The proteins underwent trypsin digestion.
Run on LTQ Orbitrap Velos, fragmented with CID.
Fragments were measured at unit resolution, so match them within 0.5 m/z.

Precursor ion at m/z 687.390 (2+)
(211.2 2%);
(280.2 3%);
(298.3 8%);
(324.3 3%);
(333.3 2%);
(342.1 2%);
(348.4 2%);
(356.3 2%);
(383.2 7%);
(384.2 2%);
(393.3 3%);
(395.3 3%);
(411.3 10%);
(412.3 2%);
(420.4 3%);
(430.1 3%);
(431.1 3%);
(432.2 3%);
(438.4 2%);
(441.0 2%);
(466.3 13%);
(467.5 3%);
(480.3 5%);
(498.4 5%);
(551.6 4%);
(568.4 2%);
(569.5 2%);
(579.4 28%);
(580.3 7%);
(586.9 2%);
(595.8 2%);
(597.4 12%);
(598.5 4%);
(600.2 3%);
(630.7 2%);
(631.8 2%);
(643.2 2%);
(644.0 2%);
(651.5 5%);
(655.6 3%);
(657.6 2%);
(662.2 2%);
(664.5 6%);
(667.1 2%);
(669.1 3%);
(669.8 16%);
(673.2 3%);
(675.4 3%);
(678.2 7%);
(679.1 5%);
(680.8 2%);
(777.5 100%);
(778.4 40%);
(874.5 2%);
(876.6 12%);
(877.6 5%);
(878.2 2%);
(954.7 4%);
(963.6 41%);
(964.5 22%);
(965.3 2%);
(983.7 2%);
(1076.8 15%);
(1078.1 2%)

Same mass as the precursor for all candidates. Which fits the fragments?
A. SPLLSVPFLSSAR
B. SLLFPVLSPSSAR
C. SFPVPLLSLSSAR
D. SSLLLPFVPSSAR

Candidate A: SPLLSVPFLSSAR. Matched b and y ion counts: 15 for A, 6 for B, 5 for C and 6 for D.

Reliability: secure
Fragment ions: {"777.5": "y7", "963.6": "y9", "778.4": "y7 M+1", "579.4": "b6-H2O", "964.5": "y9 M+1", "1076.8": "y10", "597.4": "b6", "876.6": "y8", "411.3": "b4", "298.3": "b3", "580.3": "b6-H2O M+1", "383.2": "a4", "498.4": "b5", "877.6": "y8 M+1", "480.3": "b5-H2O", "598.5": "b6 M+1", "954.7": "b9", "393.3": "b4-H2O", "280.2": "b3-H2O", "420.4": "y4", "412.3": "b4 M+1", "333.3": "y3"}